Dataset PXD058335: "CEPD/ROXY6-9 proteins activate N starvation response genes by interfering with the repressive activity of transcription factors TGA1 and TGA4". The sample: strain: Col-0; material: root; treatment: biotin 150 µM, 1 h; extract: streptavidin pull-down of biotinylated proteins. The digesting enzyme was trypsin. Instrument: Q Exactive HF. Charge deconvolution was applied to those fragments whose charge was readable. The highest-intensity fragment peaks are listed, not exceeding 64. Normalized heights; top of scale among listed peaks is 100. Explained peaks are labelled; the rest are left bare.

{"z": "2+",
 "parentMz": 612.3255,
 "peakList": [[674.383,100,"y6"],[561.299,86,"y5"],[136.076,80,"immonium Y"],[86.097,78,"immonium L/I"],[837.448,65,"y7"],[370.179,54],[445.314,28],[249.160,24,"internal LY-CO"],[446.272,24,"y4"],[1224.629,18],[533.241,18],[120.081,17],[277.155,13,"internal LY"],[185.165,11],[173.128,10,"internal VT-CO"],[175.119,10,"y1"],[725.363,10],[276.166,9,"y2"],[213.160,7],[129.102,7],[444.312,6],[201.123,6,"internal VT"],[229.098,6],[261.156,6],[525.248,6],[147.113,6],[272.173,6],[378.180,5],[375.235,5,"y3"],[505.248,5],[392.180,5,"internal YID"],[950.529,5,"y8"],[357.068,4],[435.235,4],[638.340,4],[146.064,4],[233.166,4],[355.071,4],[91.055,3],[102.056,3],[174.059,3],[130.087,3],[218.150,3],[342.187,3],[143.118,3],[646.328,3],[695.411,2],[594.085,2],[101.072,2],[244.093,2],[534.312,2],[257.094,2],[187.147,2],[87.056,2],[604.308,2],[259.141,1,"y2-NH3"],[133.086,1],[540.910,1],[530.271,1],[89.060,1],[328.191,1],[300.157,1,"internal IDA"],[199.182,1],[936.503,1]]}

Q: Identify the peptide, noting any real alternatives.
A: C[+57.0215]ILYIDAVTR (99%)

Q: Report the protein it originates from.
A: Cullin-4 (CUL4, Q8LGH4), residues 307 to 316; number of other genes with the same peptide: 1.